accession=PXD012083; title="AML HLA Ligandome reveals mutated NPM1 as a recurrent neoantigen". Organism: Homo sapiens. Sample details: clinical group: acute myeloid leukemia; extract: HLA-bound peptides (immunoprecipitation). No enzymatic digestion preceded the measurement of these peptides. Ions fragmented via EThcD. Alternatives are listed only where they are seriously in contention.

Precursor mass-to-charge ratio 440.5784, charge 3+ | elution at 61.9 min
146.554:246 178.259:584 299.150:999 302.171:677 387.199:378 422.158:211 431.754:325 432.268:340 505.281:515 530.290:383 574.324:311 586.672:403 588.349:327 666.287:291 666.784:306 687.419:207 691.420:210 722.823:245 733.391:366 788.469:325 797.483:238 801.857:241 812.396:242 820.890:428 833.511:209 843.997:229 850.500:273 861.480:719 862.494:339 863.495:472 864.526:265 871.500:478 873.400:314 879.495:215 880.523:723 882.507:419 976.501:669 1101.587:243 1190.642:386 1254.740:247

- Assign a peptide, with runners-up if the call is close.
  * TAFPAEVKDLTK [confident, 99%]

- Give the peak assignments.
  [(861.480, "c8"), (976.501, "c9"), (505.281, "c5"), (1190.642, "c11"), (733.391, "c7"), (588.349, "z5"), (574.324, "y10++"), (687.419, "z6")]